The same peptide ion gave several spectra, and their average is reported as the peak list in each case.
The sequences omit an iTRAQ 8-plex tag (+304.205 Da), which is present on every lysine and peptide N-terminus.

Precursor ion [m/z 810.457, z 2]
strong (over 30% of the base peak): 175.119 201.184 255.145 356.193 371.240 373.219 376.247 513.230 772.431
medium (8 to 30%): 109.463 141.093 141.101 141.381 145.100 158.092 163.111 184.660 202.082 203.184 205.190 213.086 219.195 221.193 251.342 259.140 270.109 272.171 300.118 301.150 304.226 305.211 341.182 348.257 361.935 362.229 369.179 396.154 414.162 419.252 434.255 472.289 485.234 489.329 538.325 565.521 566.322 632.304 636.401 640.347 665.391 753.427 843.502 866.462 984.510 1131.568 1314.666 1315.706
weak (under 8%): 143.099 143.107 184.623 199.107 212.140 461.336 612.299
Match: AIFPDSNVVPTR (confidence 0.99)
PTMs: only the fixed ones
Monoisotopic mass: 1618.8986 Da
Backbone bonds with an ion: 7 of 11
Source protein: Protein POST-ILLUMINATION CHLOROPHYLL FLUORESCENCE INCREASE, chloroplastic (PIFI, Q9LVZ5)
Taxon: Arabidopsis thaliana
Order not shown by the fragments: P4-D5, S6-V8, P10-T11
Peaks accounted for: 158.09 y1-NH3, 175.12 y1, 259.14 y2-NH3, 300.12 internal PDS, 301.15 internal SNV, 305.21 intact tag, 348.26 a1, 356.19 y3-NH3, 373.22 y3, 376.25 b1, 414.16 internal PDSN, 461.34 a2, 472.29 y4, 489.33 b2, 513.23 internal PDSNV, 612.30 internal PDSNVV, 636.40 b3, 772.43 y7, 984.51 y9, 1131.57 y10

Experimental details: Sampled organism(s): Arabidopsis thaliana. Method used for fragmentation: HCD.